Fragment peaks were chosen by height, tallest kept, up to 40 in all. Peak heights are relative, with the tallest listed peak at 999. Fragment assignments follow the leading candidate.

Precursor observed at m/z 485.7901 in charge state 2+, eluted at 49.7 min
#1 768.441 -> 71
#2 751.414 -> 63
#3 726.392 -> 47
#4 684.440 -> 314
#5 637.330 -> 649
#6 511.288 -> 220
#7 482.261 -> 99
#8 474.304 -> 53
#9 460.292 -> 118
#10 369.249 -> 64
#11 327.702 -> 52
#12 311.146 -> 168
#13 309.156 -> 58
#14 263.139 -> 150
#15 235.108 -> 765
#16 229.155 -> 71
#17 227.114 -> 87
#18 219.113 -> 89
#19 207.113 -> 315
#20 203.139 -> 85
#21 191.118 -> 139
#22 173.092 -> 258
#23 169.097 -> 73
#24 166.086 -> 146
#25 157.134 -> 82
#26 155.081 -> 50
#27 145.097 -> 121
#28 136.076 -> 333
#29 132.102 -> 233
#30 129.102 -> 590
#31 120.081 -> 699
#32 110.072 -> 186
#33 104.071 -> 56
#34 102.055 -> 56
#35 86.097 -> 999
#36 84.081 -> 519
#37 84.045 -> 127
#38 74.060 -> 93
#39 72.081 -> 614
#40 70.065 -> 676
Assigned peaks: y1 (132.10), y2 (203.14), y5 (511.29), b2 (219.11), b4 (460.29), b6²⁺ (327.70), b7 (768.44), b7-NH3 (751.41), a2 (191.12), internal PPN (309.16), immonium P (70.07), immonium K-NH3 (84.08), immonium L/I (86.10), immonium F (120.08)
First choice: FAKLPPNAL - firm
Formula: C47H75N11O11
Precursor mass error: +0.9 ppm
Explained intensity: 42%
Cleavages seen: 5 of 8
Protein: Enoyl-CoA delta isomerase 2 (ECI2, O75521)
Residues: 337-345
Protein's organism: Homo sapiens

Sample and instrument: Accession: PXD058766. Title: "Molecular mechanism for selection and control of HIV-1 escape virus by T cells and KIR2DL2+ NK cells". Species listed for the study: Homo sapiens and Human immunodeficiency virus 1. Experimental condition: strain: CD4.221-C*12:02; material: B lymphoblastoid cells; treatment: HIV-1 NL4-3 PolV472A infection; genotype: virus Pol V472A mutant; time: 3 days post infection; extract: HLA class I peptides (W6/32 immunoprecipitation); fraction: even fraction pool. Digestion: none; peptides measured without protease treatment. These spectra were measured on Q Exactive HF.